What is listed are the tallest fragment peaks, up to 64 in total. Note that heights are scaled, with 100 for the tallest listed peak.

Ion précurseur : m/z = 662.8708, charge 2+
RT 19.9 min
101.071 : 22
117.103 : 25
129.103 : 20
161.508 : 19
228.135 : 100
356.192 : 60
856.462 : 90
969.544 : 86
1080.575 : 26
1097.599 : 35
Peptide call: VQQISQTAHGKK
Conf.: 90%
Not ruled out: n/a
Mods: none; Formula: C56H97N19O18; Calculated mass: 1323.7259 Da; Precursor error: +0.9 ppm; Matched intensity: 91%; Bonds covered: 3 of 11; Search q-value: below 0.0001; Precursor neutral mass: 1323.727 Da; Stretches of unproven order: V1-Q2, I4-A8, H9-K12
Interpreted peaks: 969.544 is y9, 1097.599 is y10 +Q, 228.135 is b2 +VQ, 356.192 is b3 +Q, 856.462 is b8, 129.103 is y1-H2O, 1080.575 is y10-NH3, 101.071 is Q immonium

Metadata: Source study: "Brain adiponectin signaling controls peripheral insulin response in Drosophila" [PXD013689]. The sample material stems from Drosophila melanogaster. Recorded for this sample: material: whole larvae lysate; extract: anti-Myc immunoprecipitation. Digestion was done with trypsin. MS used: Q Exactive.